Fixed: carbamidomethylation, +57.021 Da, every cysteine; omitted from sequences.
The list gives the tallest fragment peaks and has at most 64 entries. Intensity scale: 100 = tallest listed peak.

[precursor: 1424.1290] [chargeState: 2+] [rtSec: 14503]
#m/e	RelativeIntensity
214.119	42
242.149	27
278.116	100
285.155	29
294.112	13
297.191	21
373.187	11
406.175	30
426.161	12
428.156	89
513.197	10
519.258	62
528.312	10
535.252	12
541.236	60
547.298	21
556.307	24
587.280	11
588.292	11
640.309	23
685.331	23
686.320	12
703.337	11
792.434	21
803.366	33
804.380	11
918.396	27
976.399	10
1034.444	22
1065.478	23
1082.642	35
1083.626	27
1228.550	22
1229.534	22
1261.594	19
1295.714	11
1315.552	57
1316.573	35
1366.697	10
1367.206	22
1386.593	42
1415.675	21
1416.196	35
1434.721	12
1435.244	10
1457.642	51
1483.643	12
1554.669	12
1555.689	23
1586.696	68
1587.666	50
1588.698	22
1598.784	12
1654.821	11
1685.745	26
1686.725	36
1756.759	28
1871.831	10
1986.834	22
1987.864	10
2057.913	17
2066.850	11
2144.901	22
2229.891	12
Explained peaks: 278.116 (y2 +MQ); 406.175 (y4 +GA); 519.258 (y5 +I); 918.396 (y8 +D[Cation:Na]YV); 1065.478 (y9 +F); 1228.550 (y10 +Y); 1315.552 (y11 +S); 1386.593 (y12 +A); 1457.642 (y13 +A); 1586.696 (y14 +E); 1685.745 (y15 +V); 1756.759 (y16 +A); 1871.831 (y17 +D); 1986.834 (y18 +D); 2057.913 (y19 +A); 2144.901 (y20 +S); 214.119 (b2 +NV); 285.155 (b3 +A); 556.307 (b6 +TGL); 703.337 (b7 +M[Oxidation]); 1261.594 (b13); 2066.850 (b20); 2229.891 (b21 +Y); 685.331 (b7-H2O); 686.320 (b7-NH3); 528.312 (a6); 242.149 (int. IGA); 373.187 (int. IGAM)
Likeliest peptide: NVATGLM[Oxidation]SADDAVEAASYFDYVIGAMQ plus a sodium ion in place of a proton (+21.982 Da), site not determined (confidence 0.90)
Observed mass: 2846.243 Da

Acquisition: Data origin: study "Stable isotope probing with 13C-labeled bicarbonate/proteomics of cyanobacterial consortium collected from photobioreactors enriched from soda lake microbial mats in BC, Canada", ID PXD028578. The proteins underwent trypsin digestion. Fragmentation was carried out by HCD, with Q Exactive as the instrument.